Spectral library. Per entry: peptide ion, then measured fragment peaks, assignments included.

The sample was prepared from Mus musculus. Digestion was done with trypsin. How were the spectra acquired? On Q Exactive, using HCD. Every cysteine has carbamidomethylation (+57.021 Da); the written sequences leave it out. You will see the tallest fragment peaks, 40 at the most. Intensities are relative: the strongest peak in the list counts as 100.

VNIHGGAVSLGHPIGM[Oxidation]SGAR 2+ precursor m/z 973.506
204.470; 67
204.482; 16
214.118; 32 [b2]
302.876; 13
390.209; 11 [y4]
422.213; 10 [int. NIHG]
436.265; 24 [a4]
464.261; 27 [b4]
521.280; 13 [b5]
530.266; 12 [y6-64]
578.303; 12 [b6]
621.343; 11 [a7]
649.341; 35 [b7]
679.352; 11
740.403; 48 [y8-64]
748.407; 26 [b8]
778.407; 40 [y17-64(2+)]
804.402; 42 [y8]
810.407; 35 [y17(2+)]
817.428; 12 [b9-18]
834.949; 12
835.442; 14 [b9]
842.507; 38
877.461; 12 [y9-64]
932.997; 12
934.483; 29 [y10-64]
941.506; 100 [prec-64(2+)]
948.522; 11 [b10]
998.481; 20 [y10]
1114.610; 13 [a12]
1134.601; 32 [y12-64]
1142.608; 25 [b12]
1198.599; 36 [y12]
1233.673; 19 [y13-64]
1297.670; 15 [y13]
1361.728; 26 [y15-64]
1418.747; 67 [y16-64]
1425.718; 11 [y15]
1482.747; 38 [y16]
1555.807; 15 [y17-64]
Match probability: 0.99